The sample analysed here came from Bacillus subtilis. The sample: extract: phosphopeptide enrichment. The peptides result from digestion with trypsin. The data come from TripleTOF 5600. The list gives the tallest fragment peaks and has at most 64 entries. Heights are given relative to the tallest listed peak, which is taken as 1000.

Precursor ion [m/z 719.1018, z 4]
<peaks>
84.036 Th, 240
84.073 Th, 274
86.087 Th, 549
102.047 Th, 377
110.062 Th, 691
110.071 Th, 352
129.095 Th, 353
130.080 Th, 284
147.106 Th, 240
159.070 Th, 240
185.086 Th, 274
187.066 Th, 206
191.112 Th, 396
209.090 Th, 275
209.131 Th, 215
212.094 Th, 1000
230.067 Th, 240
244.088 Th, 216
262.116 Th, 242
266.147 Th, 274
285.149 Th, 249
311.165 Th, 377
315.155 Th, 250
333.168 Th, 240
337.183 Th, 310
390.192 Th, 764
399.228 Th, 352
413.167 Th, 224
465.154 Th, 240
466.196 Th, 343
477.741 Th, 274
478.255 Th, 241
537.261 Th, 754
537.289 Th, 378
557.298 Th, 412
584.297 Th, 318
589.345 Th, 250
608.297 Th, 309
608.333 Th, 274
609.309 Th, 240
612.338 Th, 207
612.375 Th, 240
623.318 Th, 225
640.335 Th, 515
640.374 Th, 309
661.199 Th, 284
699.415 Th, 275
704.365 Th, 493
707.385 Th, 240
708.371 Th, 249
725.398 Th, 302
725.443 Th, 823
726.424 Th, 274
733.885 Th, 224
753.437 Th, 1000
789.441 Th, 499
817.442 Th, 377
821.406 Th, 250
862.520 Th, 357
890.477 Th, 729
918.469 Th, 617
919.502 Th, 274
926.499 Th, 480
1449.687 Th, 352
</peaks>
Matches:
- RIETGM(ox)IHVNDTTINDEPNVAFGGEK: fairly confident
Elemental formula: C121H193N35O44S
Calculated monoisotopic mass: 2872.3661 Da
Mass error: +4.2 ppm
Matched intensity: 27%
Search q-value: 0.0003
From protein: Benzaldehyde dehydrogenase YfmT (yfmT, O06478)
Location: 427-452
Taxon: Bacillus subtilis
Peak annotations:
  110.07 imm(H)
  191.11 b3-H2O++
  333.17 y3+
  390.19 y4+
  399.23 b3+
  477.74 b8++
  537.26 y5+
  557.30 b5+
  584.30 b10++
  608.30 y6+
  640.34 b6-CH4SO+
  821.41 y8+
  890.48 b8-CH4SO+
  918.47 y9+